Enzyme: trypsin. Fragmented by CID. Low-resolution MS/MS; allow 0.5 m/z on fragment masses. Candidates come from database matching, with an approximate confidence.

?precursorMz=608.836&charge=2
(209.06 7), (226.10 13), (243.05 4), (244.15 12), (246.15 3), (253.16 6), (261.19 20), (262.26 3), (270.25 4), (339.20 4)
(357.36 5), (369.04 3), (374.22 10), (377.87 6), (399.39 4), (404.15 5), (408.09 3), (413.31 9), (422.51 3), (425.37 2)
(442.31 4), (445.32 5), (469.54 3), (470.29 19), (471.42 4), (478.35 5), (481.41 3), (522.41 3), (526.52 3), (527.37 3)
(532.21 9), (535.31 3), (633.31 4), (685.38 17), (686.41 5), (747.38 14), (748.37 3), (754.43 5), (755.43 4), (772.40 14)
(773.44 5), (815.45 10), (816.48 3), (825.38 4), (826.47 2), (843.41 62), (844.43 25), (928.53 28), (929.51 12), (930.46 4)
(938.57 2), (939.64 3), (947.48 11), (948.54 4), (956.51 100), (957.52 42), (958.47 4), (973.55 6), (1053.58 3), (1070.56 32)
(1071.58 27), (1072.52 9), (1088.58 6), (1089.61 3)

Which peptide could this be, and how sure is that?
IRAESQSAINK
How sure: 0.99
Could also be: none

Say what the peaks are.
261.19: y2 +NK, 374.22: y3 +I, 445.32: y4 +A, 532.21: y5 +S, 747.38: y7 +SQ, 947.48: y9 +AE, 270.25: b2 +IR, 470.29: b4 +AE, 685.38: b6 +SQ, 772.40: b7 +S, 843.41: b8 +A, 956.51: b9 +I, 1070.56: b10 +N, 243.05: y2-H2O, 244.15: y2-NH3, 253.16: b2-NH3, 754.43: b7-H2O, 825.38: b8-H2O, 938.57: b9-H2O, 1053.58: b10-NH3, 442.31: a4, 815.45: a8, 928.53: a9, 471.42: b4 iso1, 686.41: b6 iso1, 748.37: y7 iso1, 773.44: b7 iso1, 844.43: b8 iso1, 948.54: y9 iso1, 957.52: b9 iso1

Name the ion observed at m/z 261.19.
It is y2 at m/z 261.19: the last 2 residues (NK), charge 1+.